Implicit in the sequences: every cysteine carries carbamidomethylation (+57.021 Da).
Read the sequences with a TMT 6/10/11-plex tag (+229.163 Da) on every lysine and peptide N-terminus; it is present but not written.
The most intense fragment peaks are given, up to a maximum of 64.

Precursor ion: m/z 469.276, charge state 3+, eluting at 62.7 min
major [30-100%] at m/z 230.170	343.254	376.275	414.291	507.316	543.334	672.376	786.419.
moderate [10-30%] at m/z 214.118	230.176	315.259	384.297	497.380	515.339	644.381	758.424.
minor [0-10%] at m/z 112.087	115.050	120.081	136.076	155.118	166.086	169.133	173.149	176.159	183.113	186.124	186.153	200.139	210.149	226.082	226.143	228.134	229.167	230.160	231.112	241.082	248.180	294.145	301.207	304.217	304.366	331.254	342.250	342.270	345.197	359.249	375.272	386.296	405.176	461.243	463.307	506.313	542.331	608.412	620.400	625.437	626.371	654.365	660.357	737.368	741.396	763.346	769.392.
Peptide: IAEENIMK
Conf.: 0.99
PTMs: only the fixed ones
Formula: C56[13C]8H110N12[15N]2O18S
Monoisotopic mass: 1404.8052 Da
Explained intensity: 75%
Bond coverage: 7 of 7
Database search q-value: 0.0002
Residues whose order the peaks leave open: none
Peak identities:
y1 376.275
y2 507.316
whole tag 230.170
b3 543.334
b2 414.291
b4 672.376
b5 786.419
b1 343.254
a1 315.259
a4 644.381
a3 515.339
a5 758.424
y3 620.400
a2 386.296
internal NI-CO 200.139
b5-NH3 769.392
y1-NH3 359.249
b4-H2O 654.365
internal NI 228.134

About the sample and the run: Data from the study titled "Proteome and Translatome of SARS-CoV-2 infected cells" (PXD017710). The biological material was derived from Homo sapiens. Recorded for this sample: run type: fraction series; material: cells; fraction: 3. Proteins were cut into peptides with trypsin. Spectra from Q Exactive HF, fragmentation method HCD.